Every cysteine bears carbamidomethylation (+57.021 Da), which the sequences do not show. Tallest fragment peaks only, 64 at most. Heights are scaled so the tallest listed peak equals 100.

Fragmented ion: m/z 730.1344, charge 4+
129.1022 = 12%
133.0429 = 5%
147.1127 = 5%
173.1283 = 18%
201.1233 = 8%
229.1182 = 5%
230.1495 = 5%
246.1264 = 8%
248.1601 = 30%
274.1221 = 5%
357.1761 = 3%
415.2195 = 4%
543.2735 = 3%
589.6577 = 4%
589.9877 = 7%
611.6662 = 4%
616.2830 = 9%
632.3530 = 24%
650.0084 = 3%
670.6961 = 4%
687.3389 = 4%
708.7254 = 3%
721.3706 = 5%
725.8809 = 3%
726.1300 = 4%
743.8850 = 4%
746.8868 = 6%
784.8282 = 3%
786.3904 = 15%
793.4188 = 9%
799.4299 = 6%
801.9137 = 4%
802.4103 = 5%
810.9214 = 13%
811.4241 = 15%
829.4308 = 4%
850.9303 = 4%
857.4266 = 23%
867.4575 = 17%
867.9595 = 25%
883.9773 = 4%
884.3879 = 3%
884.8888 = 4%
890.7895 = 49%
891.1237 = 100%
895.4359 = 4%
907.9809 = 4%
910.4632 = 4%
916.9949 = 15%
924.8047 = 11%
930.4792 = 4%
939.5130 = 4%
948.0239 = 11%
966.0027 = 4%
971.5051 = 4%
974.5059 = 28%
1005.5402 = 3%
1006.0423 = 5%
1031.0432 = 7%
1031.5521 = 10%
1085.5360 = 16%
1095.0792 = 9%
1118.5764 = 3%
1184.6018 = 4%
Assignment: GRWSELGALDVLQMLGRAGRPQYDTK (90%)
Modifications: none; Molecular formula: C127H205N39O38S; Matched intensity: 72%; Backbone bonds with an ion: 11 of 25; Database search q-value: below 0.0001; Protein: U5 small nuclear ribonucleoprotein 200 kDa helicase (LOC113505650, A0A7E5WTU0); Observed mass: 2916.508 Da
Fragment matches:
891.12 → b24³⁺ isotope
890.79 → b24³⁺
248.16 → y2
974.51 → y17²⁺
867.96 → y15²⁺ isotope
857.43 → b8
867.46 → y15²⁺
1085.54 → b10
786.39 → b7
811.42 → y14²⁺ isotope
916.99 → y16²⁺
810.92 → y14²⁺
129.10 → y1-H2O
1031.55 → y18²⁺ isotope
616.28 → b5
1095.08 → y20²⁺
201.12 → LD-CO internal
1031.04 → y18²⁺
746.89 → y13²⁺
147.11 → y1
802.41 → y14-NH3²⁺
229.12 → LD internal
230.15 → y2-H2O
1184.60 → b11
966.00 → y17-NH3²⁺
907.98 → y16-H2O²⁺
611.67 → y16³⁺
801.91 → y14-H2O²⁺
829.43 → a8
726.13 → precursor-NH3⁴⁺ isotope
357.18 → GALD internal
650.01 → y17³⁺
725.88 → precursor-NH3⁴⁺
543.27 → b10²⁺

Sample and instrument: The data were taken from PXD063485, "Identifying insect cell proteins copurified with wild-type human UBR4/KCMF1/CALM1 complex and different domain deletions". Taxonomy: Trichoplusia ni. Experimental condition: strain: High Five cells; material: purified recombinant human UBR4/KCMF1/CALM1 complex with copurified insect proteins; extract: HisTrap affinity and size-exclusion purification. Proteins were subjected to digestion with trypsin. Acquired on Orbitrap Exploris 480 with HCD.